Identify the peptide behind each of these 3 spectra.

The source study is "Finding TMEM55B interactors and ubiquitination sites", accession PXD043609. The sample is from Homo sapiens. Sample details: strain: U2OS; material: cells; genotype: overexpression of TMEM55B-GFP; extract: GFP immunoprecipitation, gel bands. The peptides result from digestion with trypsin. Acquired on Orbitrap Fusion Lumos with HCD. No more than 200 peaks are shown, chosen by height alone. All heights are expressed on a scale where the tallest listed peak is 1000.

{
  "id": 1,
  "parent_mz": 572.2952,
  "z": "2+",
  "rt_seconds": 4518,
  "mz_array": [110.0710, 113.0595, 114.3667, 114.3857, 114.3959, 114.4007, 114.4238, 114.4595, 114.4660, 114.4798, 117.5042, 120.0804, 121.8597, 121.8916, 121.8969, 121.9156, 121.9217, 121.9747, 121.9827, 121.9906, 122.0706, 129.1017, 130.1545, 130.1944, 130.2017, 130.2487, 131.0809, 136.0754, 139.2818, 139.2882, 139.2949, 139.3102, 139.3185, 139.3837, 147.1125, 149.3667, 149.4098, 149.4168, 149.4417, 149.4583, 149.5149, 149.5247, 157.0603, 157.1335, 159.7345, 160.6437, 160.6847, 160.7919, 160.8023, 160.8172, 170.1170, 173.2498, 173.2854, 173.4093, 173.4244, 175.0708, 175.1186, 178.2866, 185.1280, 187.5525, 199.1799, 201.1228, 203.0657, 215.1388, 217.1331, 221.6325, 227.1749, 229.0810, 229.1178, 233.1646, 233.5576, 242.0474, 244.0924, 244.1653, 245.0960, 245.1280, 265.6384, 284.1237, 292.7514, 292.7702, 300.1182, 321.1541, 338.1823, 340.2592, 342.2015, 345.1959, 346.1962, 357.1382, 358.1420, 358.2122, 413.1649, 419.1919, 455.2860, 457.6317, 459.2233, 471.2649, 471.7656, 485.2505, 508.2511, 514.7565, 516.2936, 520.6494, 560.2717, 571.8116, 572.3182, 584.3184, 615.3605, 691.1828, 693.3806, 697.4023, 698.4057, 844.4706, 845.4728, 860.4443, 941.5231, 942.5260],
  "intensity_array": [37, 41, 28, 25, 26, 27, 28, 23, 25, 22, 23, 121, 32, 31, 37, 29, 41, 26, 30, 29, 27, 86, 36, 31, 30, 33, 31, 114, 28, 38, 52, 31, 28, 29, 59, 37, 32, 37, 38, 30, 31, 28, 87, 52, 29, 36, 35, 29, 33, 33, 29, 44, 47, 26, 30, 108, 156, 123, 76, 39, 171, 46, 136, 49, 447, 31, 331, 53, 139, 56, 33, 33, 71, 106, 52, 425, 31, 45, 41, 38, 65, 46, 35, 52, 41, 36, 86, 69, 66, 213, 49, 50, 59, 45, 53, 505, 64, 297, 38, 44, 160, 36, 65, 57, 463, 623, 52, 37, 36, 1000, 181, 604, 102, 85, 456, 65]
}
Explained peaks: 175.1186 y1 | 338.1823 y2 | 485.2505 y3 | 584.3184 y4 | 697.4023 y5 | 844.4706 y6 | 941.5231 y7 | 471.2649 y7 2+ | 203.0657 b2 | 300.1182 b3 | 560.2717 b5 | 321.1541 y2-NH3 | 175.0708 a2 | 217.1331 internal PF-CO | 245.1280 internal PF | 358.2122 internal PFL | 120.0804 immonium F | 136.0754 immonium Y | 471.7656 y7 2+ isotope | 698.4057 y5 isotope | 845.4728 y6 isotope | 942.5260 y7 isotope
Plausible peptides:
1. SDPFLVFYR (very high)
Modified residues: none | Chemical formula: C56H78N12O14

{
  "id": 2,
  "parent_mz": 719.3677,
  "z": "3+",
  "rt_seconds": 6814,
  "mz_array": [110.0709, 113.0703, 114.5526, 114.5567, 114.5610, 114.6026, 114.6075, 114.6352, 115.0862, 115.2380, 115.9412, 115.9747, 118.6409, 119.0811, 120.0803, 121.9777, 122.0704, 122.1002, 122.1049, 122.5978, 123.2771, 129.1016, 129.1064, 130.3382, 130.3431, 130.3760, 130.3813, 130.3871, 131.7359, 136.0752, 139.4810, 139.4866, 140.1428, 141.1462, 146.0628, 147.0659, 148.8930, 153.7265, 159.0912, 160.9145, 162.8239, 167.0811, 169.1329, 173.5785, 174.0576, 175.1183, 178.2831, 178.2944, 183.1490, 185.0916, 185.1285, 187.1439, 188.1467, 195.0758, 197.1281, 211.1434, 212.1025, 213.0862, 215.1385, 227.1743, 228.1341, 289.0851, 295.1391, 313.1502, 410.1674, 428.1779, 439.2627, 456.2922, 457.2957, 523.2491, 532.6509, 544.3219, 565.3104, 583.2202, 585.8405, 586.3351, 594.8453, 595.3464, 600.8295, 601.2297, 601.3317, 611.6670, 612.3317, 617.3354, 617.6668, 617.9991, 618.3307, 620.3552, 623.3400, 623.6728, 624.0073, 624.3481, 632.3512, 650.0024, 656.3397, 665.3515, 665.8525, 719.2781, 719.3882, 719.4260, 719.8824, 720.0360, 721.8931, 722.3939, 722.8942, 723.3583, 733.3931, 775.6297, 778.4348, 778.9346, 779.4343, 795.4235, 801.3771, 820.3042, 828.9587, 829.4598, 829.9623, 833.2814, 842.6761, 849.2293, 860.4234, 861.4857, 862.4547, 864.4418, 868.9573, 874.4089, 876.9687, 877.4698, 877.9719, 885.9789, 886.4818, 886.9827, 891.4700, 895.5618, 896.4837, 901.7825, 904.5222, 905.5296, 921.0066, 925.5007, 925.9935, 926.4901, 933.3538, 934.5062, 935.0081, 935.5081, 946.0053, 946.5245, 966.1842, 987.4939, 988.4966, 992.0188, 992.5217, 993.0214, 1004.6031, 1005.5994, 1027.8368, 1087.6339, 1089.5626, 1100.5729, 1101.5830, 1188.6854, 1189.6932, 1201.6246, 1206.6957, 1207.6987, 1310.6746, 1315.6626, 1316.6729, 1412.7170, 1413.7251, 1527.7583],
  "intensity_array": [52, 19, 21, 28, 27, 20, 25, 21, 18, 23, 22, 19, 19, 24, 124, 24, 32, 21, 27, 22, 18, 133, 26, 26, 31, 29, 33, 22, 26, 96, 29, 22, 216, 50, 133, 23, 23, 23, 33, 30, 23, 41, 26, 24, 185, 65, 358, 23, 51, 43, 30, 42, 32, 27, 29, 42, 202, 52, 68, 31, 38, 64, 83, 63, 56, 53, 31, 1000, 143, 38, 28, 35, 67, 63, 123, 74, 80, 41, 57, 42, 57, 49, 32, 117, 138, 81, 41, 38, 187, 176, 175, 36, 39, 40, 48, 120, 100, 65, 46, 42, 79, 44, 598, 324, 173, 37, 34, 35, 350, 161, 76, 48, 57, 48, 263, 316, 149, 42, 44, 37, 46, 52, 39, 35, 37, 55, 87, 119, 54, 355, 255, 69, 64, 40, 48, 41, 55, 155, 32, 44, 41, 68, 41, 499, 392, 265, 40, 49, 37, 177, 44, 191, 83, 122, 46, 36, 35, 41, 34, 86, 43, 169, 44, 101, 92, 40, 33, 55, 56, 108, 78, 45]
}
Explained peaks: 175.1183 y1 | 456.2922 y4 | 860.4234 y8 | 565.3104 y10 2+ | 600.8295 y11 2+ | 665.3515 y12 2+ | 721.8931 y13 2+ | 778.4348 y14 2+ | 828.9587 y15 2+ | 885.9789 y16 2+ | 934.5062 y17 2+ | 623.3400 y17 3+ | 992.0188 y18 2+ | 174.0576 b1 | 289.0851 b2 | 601.2297 b5 | 439.2627 y4-NH3 | 656.3397 y12-H2O 2+ | 876.9687 y16-H2O 2+ | 877.4698 y16-NH3 2+ | 925.5007 y17-H2O 2+ | 583.2202 b5-H2O | 146.0628 a1 | 185.0916 internal DP-CO | 185.1285 internal AL | 187.1439 internal TI-CO | 197.1281 internal TI-H2O | 212.1025 internal PN | 213.0862 internal DP | 215.1385 internal TI | 227.1743 internal II | 295.1391 internal PNT-H2O | 313.1502 internal PNT | 428.1779 internal DPNT | 147.0659 a1 isotope | 457.2957 y4 isotope | 601.3317 y11 2+ isotope | 623.6728 y17 3+ isotope | 624.0073 y17 3+ 2nd isotope | 665.8525 y12 2+ isotope | 722.3939 y13 2+ isotope | 722.8942 y13 2+ 2nd isotope | 778.9346 y14 2+ isotope | 779.4343 y14 2+ 2nd isotope | 829.4598 y15 2+ isotope | 829.9623 y15 2+ 2nd isotope | 877.9719 y16-NH3 2+ isotope | 886.4818 y16 2+ isotope | 886.9827 y16 2+ 2nd isotope | 935.0081 y17 2+ isotope | 935.5081 y17 2+ 2nd isotope | 992.5217 y18 2+ isotope | 993.0214 y18 2+ 2nd isotope
Plausible peptides:
1. (ac)-MDPNTIIEALRGTMDPALR (very high)
Modified residues: acetylation on the N-terminus | Chemical formula: C91H154N26O30S2

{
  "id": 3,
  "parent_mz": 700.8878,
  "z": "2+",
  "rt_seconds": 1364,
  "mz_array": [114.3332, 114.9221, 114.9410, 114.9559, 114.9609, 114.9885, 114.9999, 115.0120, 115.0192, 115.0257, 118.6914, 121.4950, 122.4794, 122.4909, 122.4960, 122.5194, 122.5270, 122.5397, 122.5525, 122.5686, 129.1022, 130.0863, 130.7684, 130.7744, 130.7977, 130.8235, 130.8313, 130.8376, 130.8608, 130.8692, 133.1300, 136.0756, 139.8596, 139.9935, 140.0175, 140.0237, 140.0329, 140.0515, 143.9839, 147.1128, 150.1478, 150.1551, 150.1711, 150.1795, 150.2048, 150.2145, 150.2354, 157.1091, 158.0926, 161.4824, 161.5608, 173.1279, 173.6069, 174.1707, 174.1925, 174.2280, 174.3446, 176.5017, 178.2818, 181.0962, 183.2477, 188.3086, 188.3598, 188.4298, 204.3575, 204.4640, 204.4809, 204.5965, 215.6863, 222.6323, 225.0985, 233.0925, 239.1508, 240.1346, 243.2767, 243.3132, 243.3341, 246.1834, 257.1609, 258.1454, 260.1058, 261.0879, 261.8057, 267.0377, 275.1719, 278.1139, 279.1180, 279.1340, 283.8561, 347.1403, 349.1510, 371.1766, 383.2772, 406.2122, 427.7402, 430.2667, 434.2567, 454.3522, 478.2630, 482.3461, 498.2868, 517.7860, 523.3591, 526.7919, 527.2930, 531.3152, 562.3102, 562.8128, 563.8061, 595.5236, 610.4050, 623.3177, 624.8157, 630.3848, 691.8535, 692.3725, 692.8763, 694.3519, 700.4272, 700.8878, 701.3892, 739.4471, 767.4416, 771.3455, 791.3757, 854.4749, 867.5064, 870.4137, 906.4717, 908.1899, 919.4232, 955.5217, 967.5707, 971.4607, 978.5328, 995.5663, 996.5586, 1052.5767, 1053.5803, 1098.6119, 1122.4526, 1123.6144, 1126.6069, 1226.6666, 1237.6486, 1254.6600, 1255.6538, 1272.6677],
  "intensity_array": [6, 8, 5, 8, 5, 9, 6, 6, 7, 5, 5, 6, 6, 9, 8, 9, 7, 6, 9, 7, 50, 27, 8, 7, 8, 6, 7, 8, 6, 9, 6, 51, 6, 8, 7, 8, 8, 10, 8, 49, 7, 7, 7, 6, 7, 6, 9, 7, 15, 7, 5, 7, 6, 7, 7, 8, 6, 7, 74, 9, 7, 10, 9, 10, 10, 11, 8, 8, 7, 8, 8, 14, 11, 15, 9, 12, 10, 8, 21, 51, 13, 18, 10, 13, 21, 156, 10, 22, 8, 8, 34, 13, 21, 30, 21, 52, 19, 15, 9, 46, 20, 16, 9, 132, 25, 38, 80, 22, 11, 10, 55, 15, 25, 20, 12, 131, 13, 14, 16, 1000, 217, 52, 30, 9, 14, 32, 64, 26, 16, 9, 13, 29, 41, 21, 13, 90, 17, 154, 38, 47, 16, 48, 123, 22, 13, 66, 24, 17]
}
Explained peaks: 147.1128 y1 | 275.1719 y2 | 406.2122 y3 | 791.3757 y6 | 919.4232 y7 | 383.2772 b3 | 482.3461 b4 | 610.4050 b5 | 739.4471 b6 | 867.5064 b7 | 434.2567 b7 2+ | 995.5663 b8 | 498.2868 b8 2+ | 1126.6069 b9 | 563.8061 b9 2+ | 1254.6600 b10 | 129.1022 y1-H2O | 130.0863 y1-NH3 | 257.1609 y2-H2O | 258.1454 y2-NH3 | 1226.6666 y10-H2O | 978.5328 b8-NH3 | 1237.6486 b10-NH3 | 454.3522 a4 | 967.5707 a8 | 1098.6119 a9 | 692.3725 precursor-NH3 2+ | 700.8878 precursor 2+ | 692.8763 precursor-NH3 2+ isotope | 701.3892 precursor 2+ isotope | 1255.6538 b10 isotope
Plausible peptides:
1. RLLVQEQQMQK (very high)
Modified residues: none | Chemical formula: C59H105N19O18S